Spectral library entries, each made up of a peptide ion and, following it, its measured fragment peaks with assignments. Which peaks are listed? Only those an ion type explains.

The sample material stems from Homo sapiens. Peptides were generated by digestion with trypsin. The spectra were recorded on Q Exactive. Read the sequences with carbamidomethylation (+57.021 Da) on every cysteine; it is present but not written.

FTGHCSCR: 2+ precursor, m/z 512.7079
<p m="167.0921" h="6"/> [GH-CO internal]
<p m="175.1181" h="12"/> [y1]
<p m="195.0869" h="9"/> [GH internal]
<p m="221.1271" h="18"/> [a2]
<p m="231.1122" h="3"/> [b2-H2O]
<p m="249.1230" h="4"/> [b2]
<p m="278.1219" h="2"/> [TGH-H2O internal]
<p m="296.1332" h="2"/> [TGH internal]
<p m="318.1204" h="2"/> [y2-NH3]
<p m="335.1474" h="3"/> [y2]
<p m="422.1795" h="15"/> [y3]
<p m="430.1685" h="4"/> [y7-H2O 2+]
<p m="565.1860" h="2"/> [y4-NH3]
<p m="582.2082" h="68"/> [y4]
<p m="719.2662" h="55"/> [y5]
<p m="776.2879" h="100"/> [y6]
<p m="877.3375" h="46"/> [y7]
<p m="1024.3997" h="35"/> [precursor]
Confidence: near certain

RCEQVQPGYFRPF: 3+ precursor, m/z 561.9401
<p m="155.0810" h="2"/> [PG internal]
<p m="263.1384" h="39"/> [y2]
<p m="287.6219" h="4"/> [b4 2+]
<p m="317.1379" h="2"/> [b2]
<p m="337.1592" h="2"/> [b5 2+]
<p m="419.2397" h="2"/> [y3]
<p m="446.1795" h="8"/> [b3]
<p m="566.3011" h="2"/> [y4]
<p m="574.2377" h="42"/> [b4]
<p m="621.3132" h="6"/> [PGYFR internal]
<p m="645.3084" h="12"/> [a5]
<p m="673.3066" h="25"/> [b5]
<p m="729.3692" h="5"/> [y5]
<p m="773.3648" h="5"/> [a6]
<p m="786.3953" h="15"/> [y6]
<p m="801.3676" h="12"/> [b6]
<p m="883.4419" h="100"/> [y7]
Confidence: near certain